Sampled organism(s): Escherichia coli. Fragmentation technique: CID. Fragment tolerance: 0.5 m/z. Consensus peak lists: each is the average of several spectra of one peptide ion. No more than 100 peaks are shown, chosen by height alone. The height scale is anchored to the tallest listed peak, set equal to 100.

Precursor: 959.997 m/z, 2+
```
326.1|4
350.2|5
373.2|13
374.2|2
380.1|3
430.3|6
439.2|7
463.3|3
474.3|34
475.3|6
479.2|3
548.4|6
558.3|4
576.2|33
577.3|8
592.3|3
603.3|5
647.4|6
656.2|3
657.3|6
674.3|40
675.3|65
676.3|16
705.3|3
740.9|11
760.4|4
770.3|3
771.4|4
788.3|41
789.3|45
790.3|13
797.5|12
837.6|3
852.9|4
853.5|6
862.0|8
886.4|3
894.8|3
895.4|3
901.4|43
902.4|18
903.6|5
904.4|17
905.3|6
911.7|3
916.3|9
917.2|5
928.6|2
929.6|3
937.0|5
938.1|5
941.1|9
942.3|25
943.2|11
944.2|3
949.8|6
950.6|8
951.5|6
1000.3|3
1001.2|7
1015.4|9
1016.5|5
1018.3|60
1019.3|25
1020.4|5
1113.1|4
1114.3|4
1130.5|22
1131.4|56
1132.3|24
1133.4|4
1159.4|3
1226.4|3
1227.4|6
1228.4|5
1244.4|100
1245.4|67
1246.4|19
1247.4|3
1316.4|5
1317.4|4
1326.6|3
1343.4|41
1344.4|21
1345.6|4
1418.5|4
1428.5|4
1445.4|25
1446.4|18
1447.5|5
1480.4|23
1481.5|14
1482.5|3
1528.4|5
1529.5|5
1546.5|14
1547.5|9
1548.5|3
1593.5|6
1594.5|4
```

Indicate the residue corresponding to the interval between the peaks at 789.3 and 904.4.
Here the gap is 115.1, a match for aspartate (D) with its residue mass of 115.0.

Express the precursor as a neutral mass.
The expression (m/z − 1.00728) × 2 evaluates to 1917.979 Da.

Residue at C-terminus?
Residue: arginine (R).

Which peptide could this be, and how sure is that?
PVELHVLLNDDAETPTR 0.99

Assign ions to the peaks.
326.1 is b3, 373.2 is y3, 374.2 is y3 isotope, 439.2 is b4, 474.3 is y4, 475.3 is y4 isotope, 558.3 is b5-H2O, 576.2 is b5, 577.3 is b5 isotope, 603.3 is y5, 647.4 is a6, 656.2 is y6-H2O, 674.3 is y6, 675.3 is b6, 676.3 is b6 isotope, 740.9 is y13^2, 760.4 is a7, 770.3 is b7-H2O, 788.3 is b7, 789.3 is y7, 790.3 is y7 isotope, 797.5 is y14^2, 862.0 is y15^2, 886.4 is y8-H2O, 901.4 is b8, 902.4 is b8 isotope, 904.4 is y8, 905.3 is y8 isotope, 1000.3 is y9-H2O, 1001.2 is y9-NH3, 1015.4 is b9, 1016.5 is b9 isotope, 1018.3 is y9, 1019.3 is y9 isotope, 1130.5 is b10, 1131.4 is y10, 1132.3 is y10 isotope, 1226.4 is y11-H2O, 1244.4 is y11, 1245.4 is y11 isotope, 1316.4 is b12, 1317.4 is b12 isotope, 1326.6 is y12-NH3, 1343.4 is y12, 1344.4 is y12 isotope, 1428.5 is b13-NH3, 1445.4 is b13, 1446.4 is b13 isotope, 1480.4 is y13, 1481.5 is y13 isotope, 1546.5 is b14, 1547.5 is b14 isotope

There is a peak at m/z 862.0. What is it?
Identity of m/z 862.0: y15^2 - the last 15 residues (ELHVLLNDDAETPTR), charge 2+.

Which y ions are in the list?
y3, y4, y5, y6, y7, y8, y9, y10, y11, y12, y13, y14 and y15.

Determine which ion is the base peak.
Ion y11 is the peak at m/z 1244.4: the last 11 residues (LLNDDAETPTR), charge 1+.

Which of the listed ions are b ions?
b3, b4, b5, b6, b7, b8, b9, b10, b12, b13 and b14.